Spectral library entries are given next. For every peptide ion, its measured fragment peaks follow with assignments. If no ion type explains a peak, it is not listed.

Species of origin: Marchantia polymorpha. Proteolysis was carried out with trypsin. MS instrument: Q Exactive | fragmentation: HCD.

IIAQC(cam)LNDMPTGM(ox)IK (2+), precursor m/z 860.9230
101.072 [54] "imm(Q)"
129.103 [47] "y1-H2O"
130.087 [25] "y1-NH3"
199.181 [100] "a2"
227.176 [76] "b2"
260.198 [23] "y2"
298.215 [20] "b3"
313.186 [25] "int(IAQ)"
360.136 [25] "int(AQC(cam))"
464.251 [20] "y4"
662.356 [80] "y6"
793.400 [37] "y7"
1022.456 [45] "y9"
Assignment confidence: almost certain

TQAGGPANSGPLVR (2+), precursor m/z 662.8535
101.071 [30] "imm(Q)"
175.120 [28] "y1"
186.088 [8] "int(AGG)"
212.104 [9] "b2-H2O"
230.113 [100] "b2"
257.126 [10] "int(QAG)"
301.152 [18] "b3"
541.345 [12] "y5"
628.378 [22] "y6"
742.417 [15] "y7"
910.508 [22] "y9"
967.518 [20] "y10"
1024.561 [40] "y11"
1095.591 [53] "y12"
Assignment confidence: almost certain

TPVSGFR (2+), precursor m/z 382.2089
120.082 [11] "imm(F)"
169.134 [47] "int(PV-CO)"
171.113 [27] "a2"
175.120 [8] "y1"
197.130 [20] "int(PV)"
199.109 [14] "b2"
331.686 [47] "y6++"
373.204 [9] "precursor-H2O++"
379.212 [10] "y3"
466.242 [100] "y4"
565.310 [58] "y5"
662.362 [18] "y6"
Assignment confidence: almost certain

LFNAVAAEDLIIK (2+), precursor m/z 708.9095
102.055 [14] "imm(E)"
120.081 [58] "imm(F)"
129.103 [100] "y1-H2O"
130.087 [11] "y1-NH3"
147.114 [23] "y1"
233.166 [52] "a2"
260.197 [14] "y2"
261.160 [29] "b2"
285.156 [20] "int(NAV)"
333.156 [18] "int(FNA)"
342.204 [19] "int(DLI)"
375.204 [31] "b3"
446.241 [18] "b4"
486.368 [6] "y4"
601.392 [9] "y5"
730.438 [13] "y6"
801.475 [22] "y7"
872.502 [80] "y8"
971.575 [38] "y9"
1042.595 [9] "y10"
1156.652 [19] "y11"
Assignment confidence: almost certain

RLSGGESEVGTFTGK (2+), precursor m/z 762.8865
120.081 [61] "imm(F)"
129.103 [71] "y1-H2O"
130.087 [28] "y1-NH3"
147.113 [63] "y1"
186.125 [21] "y2-H2O"
187.109 [53] "y2-NH3"
204.135 [100] "y2"
305.182 [74] "y3"
452.252 [37] "y4"
553.296 [17] "y5"
600.313 [21] "b6"
601.804 [23] "b12-H2O++"
610.320 [38] "y6"
709.390 [17] "y7"
753.888 [61] "precursor-H2O++"
754.385 [85] "precursor-NH3++"
816.386 [47] "b8"
915.456 [31] "b9"
972.490 [28] "b10"
1073.519 [38] "b11"
1220.588 [46] "b12"
1321.628 [18] "b13"
Assignment confidence: almost certain